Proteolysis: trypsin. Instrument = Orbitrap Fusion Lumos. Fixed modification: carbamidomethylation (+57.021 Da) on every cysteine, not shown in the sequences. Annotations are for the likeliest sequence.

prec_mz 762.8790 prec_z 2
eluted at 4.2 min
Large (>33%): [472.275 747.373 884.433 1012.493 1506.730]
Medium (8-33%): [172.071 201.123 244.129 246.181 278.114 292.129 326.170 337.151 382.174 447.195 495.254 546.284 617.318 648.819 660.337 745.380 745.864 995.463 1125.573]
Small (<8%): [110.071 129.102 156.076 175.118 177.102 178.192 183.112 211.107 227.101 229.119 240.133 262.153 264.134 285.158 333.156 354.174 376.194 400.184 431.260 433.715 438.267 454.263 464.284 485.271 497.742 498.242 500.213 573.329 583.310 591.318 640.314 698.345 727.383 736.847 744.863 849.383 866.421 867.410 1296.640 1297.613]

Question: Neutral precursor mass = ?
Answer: Taking the proton mass 1.00728 off the m/z and then multiplying by 2 gives 1523.743 Da.

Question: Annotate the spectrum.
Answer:
y1 +R: 175.118
y2 +S: 262.153
y3 +N: 376.194
y6 +NGL: 660.337
y7 +S: 747.373
y8 +H: 884.433
y9 +Q: 1012.493
y10 +L: 1125.573
y12 +GN: 1296.640
y12++: 648.819
y13++ +V: 698.345
b2 +EV: 229.119
b4 +GN: 400.184
y8-H2O: 866.421
y8-NH3: 867.410
y8-H2O++: 433.715
y9-NH3: 995.463
y9-H2O++: 497.742
y9-NH3++: 498.242
y12-NH3++: 640.314
b2-H2O: 211.107
b4-H2O: 382.174
b5-H2O: 495.254
a2: 201.123
internal GN: 172.071
internal GNL: 285.158
imm H: 110.071

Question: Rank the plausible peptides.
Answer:
  EVGNLQHSNGLNSR (99%)

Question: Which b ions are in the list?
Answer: b2 and b4.

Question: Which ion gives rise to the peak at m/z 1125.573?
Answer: The ion at m/z 1125.573 is y10, corresponding to the last 10 residues (LQHSNGLNSR), charge 1+.

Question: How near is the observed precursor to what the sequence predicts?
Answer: A theoretical m/z of 762.8793 puts the error at -0.4 ppm.